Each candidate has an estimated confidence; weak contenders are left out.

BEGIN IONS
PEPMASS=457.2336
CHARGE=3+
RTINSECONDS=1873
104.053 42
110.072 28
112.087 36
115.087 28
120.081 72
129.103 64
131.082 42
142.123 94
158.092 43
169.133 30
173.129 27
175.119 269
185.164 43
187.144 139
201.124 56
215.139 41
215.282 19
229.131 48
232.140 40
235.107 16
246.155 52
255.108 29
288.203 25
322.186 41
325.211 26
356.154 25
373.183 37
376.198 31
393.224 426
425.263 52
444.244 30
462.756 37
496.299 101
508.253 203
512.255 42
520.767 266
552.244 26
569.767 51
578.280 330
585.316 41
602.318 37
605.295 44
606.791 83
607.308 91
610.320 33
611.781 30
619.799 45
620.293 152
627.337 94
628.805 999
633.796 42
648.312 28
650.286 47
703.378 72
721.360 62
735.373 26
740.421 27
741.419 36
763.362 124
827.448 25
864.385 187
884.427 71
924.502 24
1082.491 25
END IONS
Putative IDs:
1. ITDRYNVDFAR, probability 99%
Modifications: none | Chemical formula: C60H92N18O19 | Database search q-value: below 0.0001 | Stretches of unproven order: N6-V7
Fragment assignments:
112.087,immonium R-NH3
120.081,immonium F
158.092,y(1)-NH3+
175.119,y(1)+
187.144,a(2)+
215.139,b(2)+
229.131,y(2)-NH3+
246.155,y(2)+
373.183,b(6)-H2O++
376.198,y(3)-NH3+
393.224,y(3)+
508.253,y(4)+
512.255,y(8)-NH3++
520.767,y(8)++
569.767,y(9)-NH3++
578.280,y(9)++
619.799,y(10)-H2O++
620.293,y(10)-NH3++
628.805,y(10)++
721.360,y(6)+
884.427,y(7)+

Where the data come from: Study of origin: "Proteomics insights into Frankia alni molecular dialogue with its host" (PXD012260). Species: Frankia alni ACN14a. Experimental condition: strain: ACN14a. The proteins had been digested by trypsin. Data were collected on Q Exactive.